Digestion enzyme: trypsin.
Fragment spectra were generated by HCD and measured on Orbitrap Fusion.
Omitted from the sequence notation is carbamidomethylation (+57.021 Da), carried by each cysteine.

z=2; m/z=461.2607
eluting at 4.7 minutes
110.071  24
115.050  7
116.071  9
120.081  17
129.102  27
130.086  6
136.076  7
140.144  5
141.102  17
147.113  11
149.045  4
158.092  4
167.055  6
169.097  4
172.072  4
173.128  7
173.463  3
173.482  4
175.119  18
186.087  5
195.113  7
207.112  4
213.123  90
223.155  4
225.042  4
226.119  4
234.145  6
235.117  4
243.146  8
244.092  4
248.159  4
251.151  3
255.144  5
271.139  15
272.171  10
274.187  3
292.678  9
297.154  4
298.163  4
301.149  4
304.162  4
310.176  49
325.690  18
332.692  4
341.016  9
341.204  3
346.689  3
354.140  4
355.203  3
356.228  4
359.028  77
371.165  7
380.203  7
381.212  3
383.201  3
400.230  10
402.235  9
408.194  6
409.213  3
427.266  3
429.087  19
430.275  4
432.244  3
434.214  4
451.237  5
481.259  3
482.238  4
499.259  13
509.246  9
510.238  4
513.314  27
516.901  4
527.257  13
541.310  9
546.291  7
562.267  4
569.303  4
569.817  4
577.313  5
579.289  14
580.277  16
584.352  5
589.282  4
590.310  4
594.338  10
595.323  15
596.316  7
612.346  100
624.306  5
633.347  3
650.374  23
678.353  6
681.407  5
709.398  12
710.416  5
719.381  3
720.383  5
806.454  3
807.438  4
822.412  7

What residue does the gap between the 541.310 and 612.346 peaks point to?
The observed gap, 71.036, agrees with the residue mass of alanine (A), 71.037.

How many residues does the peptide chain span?
8 residues in total.

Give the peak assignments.
116.071,y1
213.123,y2
310.176,y3
381.212,y4
356.228,b2
541.310,b4
612.346,b5
709.398,b6
355.203,b6²⁺
806.454,b7
195.113,y2-H2O
594.338,b5-H2O
595.323,b5-NH3
298.163,b5-NH3²⁺
346.689,b6-NH3²⁺
513.314,a4
584.352,a5
681.407,a6
297.154,int(QAP)
499.259,int(K(gg)GQA)

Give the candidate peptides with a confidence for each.
- LK(gg)GQAPPP [almost certain]

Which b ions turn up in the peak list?
b2, b4, b5, b6 and b7.